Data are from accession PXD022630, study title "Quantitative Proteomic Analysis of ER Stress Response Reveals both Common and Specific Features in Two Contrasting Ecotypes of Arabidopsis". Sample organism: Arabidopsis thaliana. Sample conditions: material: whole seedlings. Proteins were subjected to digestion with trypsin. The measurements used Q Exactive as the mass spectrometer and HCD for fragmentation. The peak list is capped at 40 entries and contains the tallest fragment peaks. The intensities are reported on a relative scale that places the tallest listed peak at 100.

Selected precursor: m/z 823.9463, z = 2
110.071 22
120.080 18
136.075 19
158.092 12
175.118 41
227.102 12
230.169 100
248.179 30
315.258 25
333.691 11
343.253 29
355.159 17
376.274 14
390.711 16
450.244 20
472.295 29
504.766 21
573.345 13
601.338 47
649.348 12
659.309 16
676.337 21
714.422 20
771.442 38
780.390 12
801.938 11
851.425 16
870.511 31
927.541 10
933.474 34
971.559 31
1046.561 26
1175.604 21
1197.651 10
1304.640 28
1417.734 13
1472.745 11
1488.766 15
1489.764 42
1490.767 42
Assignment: (+229.16)-LEEIGVTPEQFR (99%)
Chemical formula: C71[13C]4H120N17[15N]O23; Calculated monoisotopic mass: 1645.8878 Da; Mass error: -5.9 ppm; Matched intensity: 67%; Bond coverage: 9 of 11; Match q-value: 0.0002
Peaks accounted for: 175.118 y1 | 450.244 y3 | 676.337 y5 | 933.474 y8 | 1046.561 y9 | 1175.604 y10 | 1304.640 y11 | 343.253 b1 | 472.295 b2 | 601.338 b3 | 714.422 b4 | 771.442 b5 | 870.511 b6 | 971.559 b7 | 1197.651 b9 | 158.092 y1-17 | 659.309 y5-17 | 315.258 a1 | 573.345 a3 | 227.102 int PE | 355.159 int PEQ | 120.080 imm F | 230.169 whole tag